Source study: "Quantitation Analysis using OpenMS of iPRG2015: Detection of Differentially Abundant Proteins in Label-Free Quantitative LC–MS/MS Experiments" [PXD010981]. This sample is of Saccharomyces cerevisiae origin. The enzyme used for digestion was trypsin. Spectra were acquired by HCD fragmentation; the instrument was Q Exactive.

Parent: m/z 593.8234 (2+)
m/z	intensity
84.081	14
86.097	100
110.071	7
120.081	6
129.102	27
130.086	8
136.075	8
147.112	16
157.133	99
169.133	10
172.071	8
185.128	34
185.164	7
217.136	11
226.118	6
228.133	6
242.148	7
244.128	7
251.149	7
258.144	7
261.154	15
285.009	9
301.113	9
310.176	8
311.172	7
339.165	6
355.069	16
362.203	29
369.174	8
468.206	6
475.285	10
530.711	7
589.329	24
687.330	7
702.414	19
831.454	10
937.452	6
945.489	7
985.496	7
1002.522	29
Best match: ALGNEINITNK (99%)
Mods: none | Calculated monoisotopic mass: 1185.6354 Da | Mass error: -2.6 ppm | Intensity explained: 78% | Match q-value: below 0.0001 | Organism: Saccharomyces cerevisiae | Precursor neutral mass: 1185.632 Da
Ions assigned: Imm-L/I at 86.097; a2 at 157.133; b2 at 185.128; y3 at 362.203; y9 at 1002.522; y1-H2O at 129.102; y5 at 589.329; y6 at 702.414; y1 at 147.112; y2 at 261.154; Imm-K-NH3 at 84.081; y4 at 475.285; y7 at 831.454; internal GNE at 301.113; y1-NH3 at 130.086; internal GN at 172.071; y2-NH3 at 244.128; y8 at 945.489; b3 at 242.148; y9-NH3 at 985.496; internal IN at 228.133; b5-NH3 at 468.206; b4-NH3 at 339.165